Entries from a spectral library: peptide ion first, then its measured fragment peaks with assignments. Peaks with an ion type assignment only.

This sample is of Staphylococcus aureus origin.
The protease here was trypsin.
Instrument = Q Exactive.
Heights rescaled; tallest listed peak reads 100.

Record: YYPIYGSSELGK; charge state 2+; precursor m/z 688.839
1050.546:100 [y10]|840.409:100 [y8]|299.139:46 [a2]
183.149:45 [internal PI-CO]|136.076:38 [imm(Y)]|677.345:28 [y7]
211.144:23 [internal PI]|953.492:21 [y9]|327.133:12 [b2]
317.218:8 [y3]|374.206:6 [internal YPI]|204.134:5 [y2]
620.324:5 [y6]|533.293:5 [y5]|822.399:3 [y8-H2O]
424.186:3 [b3]|1032.539:3 [y10-H2O]|1213.610:3 [y11]
446.260:2 [y4]|518.261:2 [internal PIYGS]|129.102:2 [y1-H2O]
147.113:2 [y1]|361.134:1 [internal GSSE]|537.272:1 [b4]
130.086:1 [y1-NH3]|516.770:1 [y10-H2O^2]|186.124:1 [y2-H2O]
431.228:1 [internal PIYG]|509.276:1 [a4]|428.251:1 [y4-H2O]
261.124:1 [internal YP]|659.334:1 [y7-H2O]
Est. probability: 0.99

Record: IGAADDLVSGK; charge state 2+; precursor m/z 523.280
932.467:100 [y10]|129.102:83 [y1-H2O]|875.445:24 [y9]
171.112:23 [b2]|804.406:23 [y8]|733.370:20 [y7]
291.166:17 [y3]|618.343:11 [y6]|242.149:10 [b3]
503.316:9 [y5]|147.112:8 [y1]|390.234:7 [y4]
Est. probability: 0.99